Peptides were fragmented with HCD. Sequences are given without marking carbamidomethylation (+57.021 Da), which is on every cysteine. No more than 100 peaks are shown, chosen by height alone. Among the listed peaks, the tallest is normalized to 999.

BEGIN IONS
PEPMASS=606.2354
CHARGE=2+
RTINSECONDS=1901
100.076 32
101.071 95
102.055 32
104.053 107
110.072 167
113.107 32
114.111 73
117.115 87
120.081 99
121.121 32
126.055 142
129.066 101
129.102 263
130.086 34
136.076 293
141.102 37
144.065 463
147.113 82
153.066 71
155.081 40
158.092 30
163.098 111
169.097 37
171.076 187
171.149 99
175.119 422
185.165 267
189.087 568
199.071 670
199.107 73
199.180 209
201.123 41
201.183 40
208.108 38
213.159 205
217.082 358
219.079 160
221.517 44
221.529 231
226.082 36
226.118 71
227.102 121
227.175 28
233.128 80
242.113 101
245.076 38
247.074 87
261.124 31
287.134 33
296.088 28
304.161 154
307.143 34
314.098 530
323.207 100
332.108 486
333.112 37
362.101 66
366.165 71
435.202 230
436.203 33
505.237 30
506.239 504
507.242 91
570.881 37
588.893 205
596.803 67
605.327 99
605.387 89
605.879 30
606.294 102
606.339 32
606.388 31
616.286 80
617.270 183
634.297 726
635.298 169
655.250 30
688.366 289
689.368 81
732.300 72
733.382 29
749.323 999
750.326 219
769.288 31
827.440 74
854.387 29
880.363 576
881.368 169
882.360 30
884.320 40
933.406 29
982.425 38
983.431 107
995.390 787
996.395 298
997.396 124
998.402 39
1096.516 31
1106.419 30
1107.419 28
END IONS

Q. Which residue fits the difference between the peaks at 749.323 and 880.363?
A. The distance between the peaks is 131.040, which fits the residue mass of methionine (M), 131.040.

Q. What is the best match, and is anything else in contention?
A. DTDMDQAMER
Estimated probability: 0.99

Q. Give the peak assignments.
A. 101.071 = Q immonium; 102.055 = E immonium; 104.053 = M immonium; 158.092 = y1-NH3; 175.119 = y1; 189.087 = a2; 199.071 = b2-H2O; 217.082 = b2; 219.079 = DM-CO internal; 247.074 = DM internal; 287.134 = y2-NH3; 304.161 = y2; 314.098 = b3-H2O; 332.108 = b3; 333.112 = b3 13C; 362.101 = DMD internal; 435.202 = y3; 436.203 = y3 13C; 506.239 = y4; 507.242 = y4 13C; 616.286 = y5-H2O; 617.270 = y5-NH3; 634.297 = y5; 635.298 = y5 13C; 732.300 = y6-NH3; 749.323 = y6; 750.326 = y6 13C; 880.363 = y7; 881.368 = y7 13C; 995.390 = y8; 996.395 = y8 13C; 997.396 = y8 13C2; 998.402 = y8 13C3